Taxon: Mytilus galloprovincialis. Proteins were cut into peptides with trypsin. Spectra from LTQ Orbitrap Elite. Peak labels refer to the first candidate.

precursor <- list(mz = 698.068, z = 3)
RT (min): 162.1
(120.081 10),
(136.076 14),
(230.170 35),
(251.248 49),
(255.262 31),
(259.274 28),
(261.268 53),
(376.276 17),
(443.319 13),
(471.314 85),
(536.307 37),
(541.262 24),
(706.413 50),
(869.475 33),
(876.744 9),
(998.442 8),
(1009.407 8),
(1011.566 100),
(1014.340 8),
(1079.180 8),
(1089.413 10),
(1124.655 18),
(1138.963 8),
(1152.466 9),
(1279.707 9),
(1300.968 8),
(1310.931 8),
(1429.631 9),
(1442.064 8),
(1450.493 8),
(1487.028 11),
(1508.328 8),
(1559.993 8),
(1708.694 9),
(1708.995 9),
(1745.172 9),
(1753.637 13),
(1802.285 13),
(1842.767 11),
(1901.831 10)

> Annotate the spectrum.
[(376.28, "y1"), (536.31, "y2"), (706.41, "y4"), (869.48, "y5"), (471.31, "b2"), (1011.57, "b7"), (1124.66, "b8"), (443.32, "a2"), (541.26, "int. PSQLD"), (136.08, "immonium Y"), (230.17, "whole tag")]

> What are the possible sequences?
(ac)-AK(tmt)PSQLDLVYGLC(cam)K(tmt)
Est. probability: 99%

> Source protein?
Signal transducer and activator of transcription 5B (MGAL_10B093468, A0A8B6D8H4), residues 2 to 15.

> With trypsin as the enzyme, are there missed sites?
Missed sites: 0.